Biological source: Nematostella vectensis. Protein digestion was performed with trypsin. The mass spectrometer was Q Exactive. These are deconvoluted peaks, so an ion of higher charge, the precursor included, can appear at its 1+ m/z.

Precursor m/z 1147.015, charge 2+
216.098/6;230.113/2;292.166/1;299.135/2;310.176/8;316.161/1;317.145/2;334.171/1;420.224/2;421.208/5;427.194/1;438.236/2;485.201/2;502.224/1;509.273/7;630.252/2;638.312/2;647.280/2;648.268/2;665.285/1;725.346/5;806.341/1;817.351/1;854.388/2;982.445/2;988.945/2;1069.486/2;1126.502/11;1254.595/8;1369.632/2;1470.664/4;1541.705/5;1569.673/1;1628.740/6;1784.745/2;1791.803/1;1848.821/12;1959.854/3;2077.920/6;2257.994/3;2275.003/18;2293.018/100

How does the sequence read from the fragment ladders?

A neutral mass of 2292.015 Da follows from the precursor at m/z 1147.015 with charge 2+.

y series, read from the C-terminus, beginning at water plus a proton (19.018):
y2 310.176: +291.158 = maybe K + Y; order not shown
y3 438.236: +128.060 = Q
y4 509.273: +71.037 = A
y5 638.312: +129.039 = E
y6 725.346: +87.034 = S
y7 854.388: +129.042 = E
y8 982.445: +128.057 = Q
y9 1069.486: +87.041 = S
y10 1126.502: +57.016 = G
y11 1254.595: +128.093 = K
y12 1369.632: +115.037 = D
y13 1470.664: +101.032 = T
y14 1541.705: +71.041 = A
y15 1628.740: +87.035 = S
y16 1791.803: +163.063 = Y
y17 1848.821: +57.018 = G
y19 2077.920: +229.099 = maybe Q + T; order not shown
Remaining mass between the last y ion and MH+: 215.10 = maybe N + T, or Q + S; order not shown

b series read N-terminus first; origin at a proton (1.007):
b2 216.098: +215.091 = maybe N + T, or Q + S; order not shown
b3 317.145: +101.047 = T
b5 502.224: +185.079 = maybe A + N, or G + Q; order not shown
b6 665.285: +163.061 = Y
b 1784.745: +1119.460 = an unread stretch

From b 317.145, y 1848.821 and the neutral mass: 128.06 = Q

Sequence with mass gaps: <215.091>TQGYSATDKGSQESEAQ<291.158>.

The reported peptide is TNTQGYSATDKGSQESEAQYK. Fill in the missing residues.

Gap 215.091 -> TN (215.091)
Gap 291.158 -> YK (291.158)
Whole peptide: calculated 2292.014 Da, measured 2292.015.

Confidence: confident
Fragment ions: 216.098 [b2]; 230.113 [int. TQ]; 292.166 [y2-18]; 299.135 [b3-18]; 310.176 [y2]; 317.145 [b3]; 420.224 [y3-18]; 421.208 [y3-17]; 427.194 [b4-18]; 438.236 [y3]; 485.201 [b5-17]; 502.224 [b5]; 509.273 [y4]; 638.312 [y5]; 647.280 [b6-18]; 648.268 [b6-17]; 665.285 [b6]; 725.346 [y6]; 854.388 [y7]; 982.445 [y8]; 988.945 [y18(2+)]; 1069.486 [y9]; 1126.502 [y10]; 1254.595 [y11]; 1369.632 [y12]; 1470.664 [y13]; 1541.705 [y14]; 1628.740 [y15]; 1784.745 [b17]; 1791.803 [y16]; 1848.821 [y17]; 1959.854 [y18-17]; 2077.920 [y19]; 2293.018 [precursor]